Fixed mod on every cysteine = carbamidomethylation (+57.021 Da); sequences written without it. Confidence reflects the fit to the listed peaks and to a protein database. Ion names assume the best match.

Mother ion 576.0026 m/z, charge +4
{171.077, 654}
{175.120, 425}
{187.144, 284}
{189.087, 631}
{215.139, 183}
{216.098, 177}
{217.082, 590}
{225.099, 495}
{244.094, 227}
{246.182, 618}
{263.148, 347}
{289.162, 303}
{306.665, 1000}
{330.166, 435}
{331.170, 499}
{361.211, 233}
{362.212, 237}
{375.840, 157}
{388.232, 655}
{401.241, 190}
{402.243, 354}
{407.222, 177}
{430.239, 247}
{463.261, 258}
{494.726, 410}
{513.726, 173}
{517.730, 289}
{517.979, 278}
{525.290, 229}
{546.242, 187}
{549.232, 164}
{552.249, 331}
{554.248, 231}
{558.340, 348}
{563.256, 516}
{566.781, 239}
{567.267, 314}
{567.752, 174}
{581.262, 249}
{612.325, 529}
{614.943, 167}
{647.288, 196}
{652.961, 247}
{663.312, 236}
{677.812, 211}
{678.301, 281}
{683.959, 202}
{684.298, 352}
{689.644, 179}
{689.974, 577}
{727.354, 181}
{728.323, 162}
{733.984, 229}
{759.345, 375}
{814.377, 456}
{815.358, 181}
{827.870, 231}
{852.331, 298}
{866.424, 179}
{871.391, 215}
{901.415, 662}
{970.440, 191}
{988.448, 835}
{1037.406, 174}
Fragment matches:
175.120: y1
289.162: y2
388.232: y3
525.290: y4
263.148: y4^2
612.325: y5
306.665: y5^2
727.354: y6
814.377: y7
901.415: y8
988.448: y9
494.726: y9^2
563.256: y10^2
375.840: y10^3
677.812: y12^2
759.345: y13^2
827.870: y14^2
552.249: y14^3
871.391: y15^2
581.262: y15^3
614.943: y16^3
652.961: y17^3
733.984: y19^3
217.082: b2
970.440: y9-18
554.248: y10-18^2
189.087: a2
216.098: internal-NT
225.099: internal-SH
244.094: internal-DQ
ID: TDQNTSHYTQHSSSDSHVNR
Chance of being right: 0.99
Modifications: none
Monoisotopic mass: 2299.9802 Da
Precursor mass error: +0.5 ppm
Matched intensity: 55%
Stretches of unproven order: T9-Q10

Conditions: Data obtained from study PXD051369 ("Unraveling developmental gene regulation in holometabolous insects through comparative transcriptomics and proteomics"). The specimen is from Bombyx mori. Experimental condition: material: whole animal; time: pupa, day 3 post-pupation; stage: pupa. Proteins were digested with trypsin. Fragmentation: HCD; instrument: Orbitrap Exploris 480.